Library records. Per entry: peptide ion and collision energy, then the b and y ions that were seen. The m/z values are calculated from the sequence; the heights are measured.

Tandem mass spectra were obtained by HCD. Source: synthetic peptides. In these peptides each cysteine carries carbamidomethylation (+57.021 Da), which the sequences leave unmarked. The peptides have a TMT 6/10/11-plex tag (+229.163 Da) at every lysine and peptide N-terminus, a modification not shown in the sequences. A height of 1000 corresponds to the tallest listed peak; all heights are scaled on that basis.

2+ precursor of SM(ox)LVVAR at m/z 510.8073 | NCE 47
175.119/1000 = y1
246.156/80 = y2
317.202/210 = b1
345.224/80 = y3
444.293/120 = y4
464.238/130 = b2
557.377/110 = y5
577.322/130 = b3
676.390/50 = b4

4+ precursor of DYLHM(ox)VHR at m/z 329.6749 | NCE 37
156.593/40 = y2(2+)
175.119/310 = y1
206.127/10 = y3(2+)
312.178/160 = y2
345.197/1000 = b1
348.174/30 = y5(2+)
411.246/130 = y3
508.260/180 = b2
558.282/20 = y4
621.345/60 = b3

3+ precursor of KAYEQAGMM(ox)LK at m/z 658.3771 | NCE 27
294.218/60 = b1(2+)
318.701/90 = y3(2+)
329.736/60 = b2(2+)
376.276/440 = y1
384.221/40 = y4(2+)
411.268/160 = b3(2+)
448.251/120 = y6(2+)
475.789/440 = b4(2+)
489.360/350 = y2
512.280/40 = y7(2+)
539.818/690 = b5(2+)
575.337/1000 = b6(2+)
603.848/620 = b7(2+)
636.395/510 = y3
669.368/660 = b8(2+)
742.886/280 = b9(2+)
767.436/100 = y4
799.428/140 = b10(2+)
824.457/280 = y5
895.494/140 = y6
950.571/60 = b4
1023.553/90 = y7
1078.630/70 = b5
1149.667/60 = b6
1206.688/40 = b7
1337.729/40 = b8

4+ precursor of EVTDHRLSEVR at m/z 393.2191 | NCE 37
175.119/250 = y1
274.187/450 = y2
299.507/120 = y7(3+)
323.177/10 = b6(3+)
337.849/10 = y8(3+)
359.213/1000 = b1
380.227/110 = y6(2+)
403.230/50 = y3
406.211/10 = b5(2+)
448.757/730 = y7(2+)
458.281/310 = b2
484.262/10 = b6(2+)
490.262/110 = y4
506.270/90 = y8(2+)
556.794/60 = y9(2+)
559.329/30 = b3
603.346/170 = y5
674.356/90 = b4
811.415/10 = b5

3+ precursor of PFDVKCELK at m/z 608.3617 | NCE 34
376.276/220 = y1
474.291/60 = b2
489.360/180 = y2
523.326/100 = b5(2+)
568.349/110 = y5(2+)
589.318/720 = b3
617.883/1000 = y6(2+)
667.863/100 = b7(2+)
675.397/90 = y7(2+)
688.387/50 = b4
724.405/40 = b8(2+)
748.931/40 = y8(2+)
778.433/100 = y4

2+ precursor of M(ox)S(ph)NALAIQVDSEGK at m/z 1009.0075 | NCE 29
376.276/310 = y1
377.206/170 = b1
433.297/620 = y2
544.204/130 = b2
562.340/110 = y3
649.372/1000 = y4
729.284/160 = b4
764.399/350 = y5
842.368/210 = b5
863.467/260 = y6
913.405/180 = b6
991.526/700 = y7
1026.489/160 = b7
1104.610/310 = y8
1175.647/440 = y9
1253.616/70 = b9
1288.731/200 = y10
1359.768/90 = y11
1368.643/80 = b10
1473.811/130 = y12

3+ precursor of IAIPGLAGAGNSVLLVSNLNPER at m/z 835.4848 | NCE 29
175.119/160 = y1
343.254/240 = b1
401.214/470 = y3
414.291/70 = b2
515.257/340 = y4
527.375/690 = b3
681.450/260 = b5
742.384/250 = y6
794.534/300 = b6
820.442/70 = y16(2+)
829.416/1000 = y7
865.571/410 = b7
922.592/130 = b8
928.485/650 = y8
993.629/190 = b9
1041.569/540 = y9
1050.651/150 = b10
1154.653/750 = y10
1164.694/100 = b11
1253.721/180 = y11
1340.753/100 = y12
1350.794/100 = b13
1463.878/60 = b14
1511.818/130 = y14

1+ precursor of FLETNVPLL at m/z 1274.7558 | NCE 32
342.239/50 = y3
377.239/140 = b1
490.323/130 = b2
619.365/250 = b3
720.413/190 = b4
834.456/1000 = b5
933.524/620 = b6
1030.577/20 = b7
1143.661/40 = b8

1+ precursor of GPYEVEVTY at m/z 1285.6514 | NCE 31
287.192/100 = b1
384.244/10 = b2
547.308/110 = b3
676.350/710 = b4
775.419/360 = b5
904.461/1000 = b6
1003.530/390 = b7
1104.578/160 = b8

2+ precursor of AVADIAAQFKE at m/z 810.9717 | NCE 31
301.207/586 = b1
400.276/517 = b2
471.313/310 = b3
505.318/310 = y2
586.340/1000 = b4
652.387/345 = y3
699.424/276 = b5
737.445/517 = b10(2+)
770.461/379 = b6
780.445/172 = y4
841.498/207 = b7
851.482/276 = y5
922.520/276 = y6
969.557/207 = b8
1035.604/345 = y7
1150.631/138 = y8
1221.668/241 = y9
1320.736/103 = y10

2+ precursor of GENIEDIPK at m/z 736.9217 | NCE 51
287.192/430 = b1
376.276/350 = y1
416.234/890 = b2
473.328/560 = y2
530.277/1000 = b3
586.413/50 = y3
643.361/190 = b4
772.404/190 = b5
887.431/370 = b6

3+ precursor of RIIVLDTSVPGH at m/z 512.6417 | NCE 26
156.077/750 = y1
213.098/83 = y2
310.151/917 = y3
412.800/56 = b5(2+)
470.313/361 = b6(2+)
520.837/83 = b7(2+)
564.353/583 = b8(2+)
597.299/56 = y6
613.887/1000 = b9(2+)
662.414/28 = b10(2+)
690.924/556 = b11(2+)
1127.699/56 = b8

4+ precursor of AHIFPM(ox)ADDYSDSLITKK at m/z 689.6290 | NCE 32
219.637/12 = b2(2+)
276.179/134 = b3(2+)
301.207/49 = b1
349.713/171 = b4(2+)
367.270/24 = y2(2+)
376.276/73 = y1
398.239/85 = b5(2+)
417.794/122 = y3(2+)
438.266/463 = b2
471.757/183 = b6(2+)
474.336/134 = y4(2+)
507.276/49 = b7(2+)
530.878/73 = y5(2+)
551.350/585 = b3
564.789/73 = b8(2+)
574.394/293 = y6(2+)
622.303/134 = b9(2+)
631.908/207 = y7(2+)
675.424/537 = y8(2+)
686.699/1000 = y14(3+)
698.419/988 = b4
703.834/24 = b10(2+)
733.534/12 = y2
735.722/61 = y15(3+)
756.956/268 = y9(2+)
814.469/195 = y10(2+)
834.581/37 = y3
871.982/207 = y11(2+)
907.501/293 = y12(2+)
947.665/12 = y4
981.019/49 = y13(2+)
1029.545/73 = y14(2+)

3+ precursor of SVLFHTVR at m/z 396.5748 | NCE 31
175.119/250 = y1
256.651/370 = y4(2+)
274.187/120 = y2
317.202/220 = b1
330.185/70 = y5(2+)
375.235/670 = y3
407.245/20 = b5(2+)
416.271/940 = b2
457.768/10 = b6(2+)
512.294/530 = y4
529.355/1000 = b3
659.362/210 = y5
676.423/340 = b4
772.446/40 = y6